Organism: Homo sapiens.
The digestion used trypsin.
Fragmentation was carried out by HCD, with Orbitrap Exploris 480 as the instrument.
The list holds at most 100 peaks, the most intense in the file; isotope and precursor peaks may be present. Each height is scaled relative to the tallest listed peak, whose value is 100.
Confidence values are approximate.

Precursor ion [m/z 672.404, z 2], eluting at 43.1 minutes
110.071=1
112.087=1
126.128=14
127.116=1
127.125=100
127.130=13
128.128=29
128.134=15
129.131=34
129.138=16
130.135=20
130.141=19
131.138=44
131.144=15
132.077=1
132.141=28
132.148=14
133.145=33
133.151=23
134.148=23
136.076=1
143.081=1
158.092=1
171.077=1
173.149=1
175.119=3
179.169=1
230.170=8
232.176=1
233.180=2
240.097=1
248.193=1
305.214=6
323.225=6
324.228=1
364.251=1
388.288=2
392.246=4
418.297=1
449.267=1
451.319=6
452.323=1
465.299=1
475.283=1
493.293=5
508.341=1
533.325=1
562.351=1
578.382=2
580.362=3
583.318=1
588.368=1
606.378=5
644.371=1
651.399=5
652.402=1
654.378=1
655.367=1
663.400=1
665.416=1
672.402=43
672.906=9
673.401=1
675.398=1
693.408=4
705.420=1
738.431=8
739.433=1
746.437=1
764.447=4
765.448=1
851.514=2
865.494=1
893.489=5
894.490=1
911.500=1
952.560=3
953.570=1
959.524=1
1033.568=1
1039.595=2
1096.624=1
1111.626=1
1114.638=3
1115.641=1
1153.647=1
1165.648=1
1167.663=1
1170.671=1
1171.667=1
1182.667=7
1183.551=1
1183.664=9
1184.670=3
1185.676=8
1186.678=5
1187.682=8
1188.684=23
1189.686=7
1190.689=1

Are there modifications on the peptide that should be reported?
Yes, list a TMTpro tag on the N-terminus and a TMTpro tag on K7.

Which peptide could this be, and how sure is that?
(+304.21)-STISAEK(+304.21) (confident, 99%)

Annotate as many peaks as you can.
127.125 reporter ion, 131.138 reporter ion, 672.402 precursor^2, 129.131 reporter ion, 133.145 reporter ion, 128.128 reporter ion, 132.141 reporter ion, 134.148 reporter ion, 133.151 reporter ion, 130.135 reporter ion, 130.141 reporter ion, 129.138 reporter ion, 131.144 reporter ion, 128.134 reporter ion, 132.148 reporter ion, 126.128 reporter ion, 127.130 reporter ion, 672.906 precursor^2 isotope, 738.431 y4, 451.319 y1, 305.214 intact tag, 606.378 b3, 893.489 b6, 493.293 b2, 651.399 y3, 693.408 b4, 392.246 b1, 764.447 b5, 580.362 y2, 952.560 y6, 851.514 y5, 578.382 a3, 746.437 b5-H2O, 663.400 precursor-H2O^2, 475.283 b2-H2O, 894.490 b6 isotope, 675.398 b4-H2O, 739.433 y4 isotope, 652.402 y3 isotope, 364.251 a1, 465.299 a2, 562.351 y2-H2O, 865.494 a6, 765.448 b5 isotope, 665.416 a4, 588.368 b3-H2O, 452.323 y1 isotope, 953.570 y6 isotope

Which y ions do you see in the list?
y1, y2, y3, y4, y5 and y6.

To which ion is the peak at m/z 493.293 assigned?
mz=493.293; ion=b2; description=the first 2 residues (ST), charge 1+

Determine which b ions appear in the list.
b1, b2, b3, b4, b5 and b6.